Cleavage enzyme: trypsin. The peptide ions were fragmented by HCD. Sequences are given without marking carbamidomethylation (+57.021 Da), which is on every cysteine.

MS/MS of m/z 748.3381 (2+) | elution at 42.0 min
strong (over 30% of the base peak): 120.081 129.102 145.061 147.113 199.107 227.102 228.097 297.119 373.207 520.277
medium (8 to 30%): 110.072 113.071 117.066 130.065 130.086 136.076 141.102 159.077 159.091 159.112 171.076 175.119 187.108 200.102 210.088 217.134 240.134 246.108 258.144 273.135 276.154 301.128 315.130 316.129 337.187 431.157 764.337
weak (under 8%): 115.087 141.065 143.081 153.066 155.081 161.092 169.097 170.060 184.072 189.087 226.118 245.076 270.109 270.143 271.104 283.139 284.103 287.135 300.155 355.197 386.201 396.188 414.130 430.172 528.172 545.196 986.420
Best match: SGTSVNWEDFPEK, confident, 99%
PTMs: none; Elemental formula: C66H94N16O24; Precursor error: -0.7 ppm; Share of listed intensity explained: 71%; Backbone bonds with an ion: 6 of 12; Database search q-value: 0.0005
Peak annotations:
373.207  y3
129.102  y1-H2O
120.081  imm. F
227.102  int(PE)
145.061  b2
147.113  y1
199.107  int(PE-CO)
228.097  b3-H2O
520.277  y4
171.076  int(TS-H2O)
130.086  y1-NH3
159.091  imm. W
273.135  int(NW-CO)
159.112  int(SV-CO)
276.154  y2
315.130  b4-H2O
301.128  int(NW)
258.144  y2-H2O
246.108  b3
187.108  int(SV)
117.066  a2
316.129  int(WE)
159.077  int(GT)
431.157  int(WED)
245.076  int(ED)
545.196  int(NWED)
355.197  y3-H2O
189.087  int(TS)
169.097  int(SV-H2O)
161.092  int(TS-CO)
430.172  int(NWE)
141.065  int(GT-H2O)